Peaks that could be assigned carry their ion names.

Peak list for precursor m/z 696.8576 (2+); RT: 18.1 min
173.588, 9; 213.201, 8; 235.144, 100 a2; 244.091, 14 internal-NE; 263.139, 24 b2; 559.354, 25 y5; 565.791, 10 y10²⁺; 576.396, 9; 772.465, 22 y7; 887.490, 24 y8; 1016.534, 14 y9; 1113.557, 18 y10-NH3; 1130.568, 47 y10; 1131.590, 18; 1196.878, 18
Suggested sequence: YVNEDNVGNLKK (90%)
Elemental formula: C60H97N17O21
Mass error: -2.8 ppm
Matched intensity: 83%
Cleavages seen: 5 of 11
Order not shown by the fragments: Y1-V2, N6-V7, G8-K12

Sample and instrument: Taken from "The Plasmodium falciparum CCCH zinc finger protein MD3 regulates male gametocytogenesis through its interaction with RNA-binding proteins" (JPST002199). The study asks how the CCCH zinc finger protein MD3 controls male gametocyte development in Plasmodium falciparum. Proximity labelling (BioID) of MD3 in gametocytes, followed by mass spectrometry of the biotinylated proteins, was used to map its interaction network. BioID proximity labelling in gametocytes, streptavidin enrichment of biotinylated proteins, then LC-MS/MS proteomics. Sample details: organism: Plasmodium falciparum. For digestion, trypsin was used. The data were collected using HCD fragmentation.